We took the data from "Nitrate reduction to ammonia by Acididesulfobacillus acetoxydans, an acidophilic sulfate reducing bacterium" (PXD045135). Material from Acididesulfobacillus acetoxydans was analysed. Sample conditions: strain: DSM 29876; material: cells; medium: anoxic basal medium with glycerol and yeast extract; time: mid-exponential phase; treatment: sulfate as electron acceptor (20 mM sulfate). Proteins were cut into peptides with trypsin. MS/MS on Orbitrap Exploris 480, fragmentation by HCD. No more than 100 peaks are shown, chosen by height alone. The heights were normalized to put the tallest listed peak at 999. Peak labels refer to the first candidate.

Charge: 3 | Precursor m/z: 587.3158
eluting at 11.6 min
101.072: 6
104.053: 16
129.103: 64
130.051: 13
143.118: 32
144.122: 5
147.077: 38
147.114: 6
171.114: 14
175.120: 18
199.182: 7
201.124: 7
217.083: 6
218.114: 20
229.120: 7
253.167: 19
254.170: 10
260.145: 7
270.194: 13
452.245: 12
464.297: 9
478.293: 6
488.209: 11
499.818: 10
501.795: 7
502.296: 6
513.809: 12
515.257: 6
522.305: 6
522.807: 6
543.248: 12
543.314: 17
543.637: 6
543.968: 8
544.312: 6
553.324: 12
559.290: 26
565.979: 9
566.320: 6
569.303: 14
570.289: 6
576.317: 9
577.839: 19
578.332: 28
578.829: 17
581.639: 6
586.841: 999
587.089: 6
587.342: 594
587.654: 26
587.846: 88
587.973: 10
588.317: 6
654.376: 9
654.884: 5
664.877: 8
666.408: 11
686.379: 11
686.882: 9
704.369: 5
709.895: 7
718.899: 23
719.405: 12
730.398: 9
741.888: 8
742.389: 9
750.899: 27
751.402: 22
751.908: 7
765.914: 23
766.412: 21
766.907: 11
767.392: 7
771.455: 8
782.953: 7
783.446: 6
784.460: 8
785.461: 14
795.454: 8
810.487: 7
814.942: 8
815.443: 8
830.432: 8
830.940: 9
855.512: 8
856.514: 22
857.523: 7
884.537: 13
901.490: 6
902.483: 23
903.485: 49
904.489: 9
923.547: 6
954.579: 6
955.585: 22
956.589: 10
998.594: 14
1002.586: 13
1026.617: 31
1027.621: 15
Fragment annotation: 175.120 [y1 +R] | 553.324 [y4 +HQI] | 666.408 [y5 +I] | 795.454 [y6 +E] | 923.547 [y7 +K] | 686.379 [y11 2+] | 750.899 [y12 2+ +E] | 814.942 [y13 2+ +K] | 543.637 [y13 3+] | 260.145 [b2 +MK] | 270.194 [y2-H2O] | 654.376 [y11-CH4SO 2+] | 718.899 [y12-CH4SO 2+] | 741.888 [y12-H2O 2+] | 742.389 [y12-NH3 2+] | 782.953 [y13-CH4SO 2+] | 901.490 [b8-CH4SO] | 565.979 [precursor-CH4SO 3+] | 581.639 [precursor-NH3 3+] | 101.072 [imm Q] | 104.053 [imm M] | 543.968 [y13 3+ M+1] | 686.882 [y11 2+ M+1] | 719.405 [y12-CH4SO 2+ M+1] | 751.402 [y12 2+ M+1] | 751.908 [y12 2+ M+2] | 815.443 [y13 2+ M+1]
Proposed sequence: MKESLTM(ox)KEIHQIR
Reliability: highly likely
Close rivals: none in contention
Precursor mass error: +7.7 ppm
Explained intensity: 10%
Bond coverage: 8 of 13
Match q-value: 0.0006
Source protein: Uncharacterized protein (DEACI_1936, A0A8S0Y2X2)
Taxon: Acididesulfobacillus acetoxydans